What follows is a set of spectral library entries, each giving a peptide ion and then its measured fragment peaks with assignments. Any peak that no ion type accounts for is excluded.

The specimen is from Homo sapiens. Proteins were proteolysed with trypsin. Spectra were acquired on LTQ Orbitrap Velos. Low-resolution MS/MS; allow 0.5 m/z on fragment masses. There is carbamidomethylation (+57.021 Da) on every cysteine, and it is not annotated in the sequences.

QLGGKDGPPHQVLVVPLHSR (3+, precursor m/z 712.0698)
768.60 | 100 = y14(2+)
656.20 | 80 = b7
609.31 | 74 = y5
947.44 | 51 = y18(2+)
807.52 | 39 = y7
920.51 | 33 = y8
808.45 | 24 = y7 13C
921.48 | 20 = y8 13C
643.02 | 19 = y11(2+)
1019.57 | 18 = y9
1020.50 | 14 = y9 13C
Probability: 99%

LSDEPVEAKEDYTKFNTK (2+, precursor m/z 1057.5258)
835.59 | 100 = y14(2+)
900.12 | 76 = y15(2+)
890.99 | 59 = y15-H2O(2+)
1213.34 | 43 = b11
933.78 | 28 = b16(2+)
901.46 | 25 = y7
1273.41 | 24 = y10
509.22 | 23 = y4
1477.75 | 14 = b13
1669.77 | 13 = y14
1605.69 | 13 = b14
1473.41 | 12 = y12
999.56 | 11 = y8-NH3
1670.82 | 11 = y14 13C
1344.64 | 10 = y11
1145.41 | 10 = y9
1345.56 | 10 = y11 13C
1606.66 | 7 = b14 13C
1080.50 | 7 = b10-H2O
1048.59 | 7 = precursor-H2O(2+)
1456.55 | 6 = y12-NH3
1127.33 | 6 = y9-H2O
1016.41 | 6 = y8
957.36 | 6 = y16(2+)
770.17 | 5 = b7
362.03 | 5 = y3
Probability: 99%